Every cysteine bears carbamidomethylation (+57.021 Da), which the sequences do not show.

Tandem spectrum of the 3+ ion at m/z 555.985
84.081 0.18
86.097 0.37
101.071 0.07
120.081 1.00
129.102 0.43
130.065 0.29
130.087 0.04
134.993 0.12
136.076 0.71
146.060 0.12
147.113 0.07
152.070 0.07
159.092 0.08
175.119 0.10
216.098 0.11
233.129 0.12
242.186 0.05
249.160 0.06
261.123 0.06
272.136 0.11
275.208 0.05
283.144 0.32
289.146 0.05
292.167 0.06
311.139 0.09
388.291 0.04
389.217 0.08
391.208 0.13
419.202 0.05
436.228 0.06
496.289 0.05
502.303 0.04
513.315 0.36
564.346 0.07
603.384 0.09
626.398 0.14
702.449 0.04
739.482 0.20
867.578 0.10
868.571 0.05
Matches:
1. FYIDPYKLLPLQR [99%]
PTMs: none
Chemical formula: C82H124N18O19
Explained intensity: 67%
Bond coverage: 7 of 12
Protein match: H/ACA ribonucleoprotein complex subunit 1 (Gar1, Q9CY66)
Protein positions: 155-167
Organism: Mus musculus
Residues the ladder does not order: F1-Y2, I3-D4, P5-Y6, P10-Q12
Fragment ions: 84.081 immonium K-NH3; 86.097 immonium L/I; 101.071 immonium Q; 120.081 immonium F; 136.076 immonium Y; 175.119 y1; 233.129 int PY-CO; 242.186 int KL; 261.123 int PY; 283.144 a2; 292.167 int YK; 311.139 b2; 389.217 int PYK; 496.289 y4-NH3; 502.303 int PYKL; 513.315 y4; 564.346 y9^2+; 626.398 y5; 739.482 y6; 867.578 y7

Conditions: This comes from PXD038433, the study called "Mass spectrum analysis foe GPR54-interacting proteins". The specimen is from Mus musculus. Sample details: strain: RAW264.7; material: macrophage cell line whole-cell lysate; time: 20 minutes; extract: anti-Gpr54 immunoprecipitation, on-bead tryptic digest. Protease for the digest: trypsin. Spectra were recorded on Q Exactive using HCD fragmentation.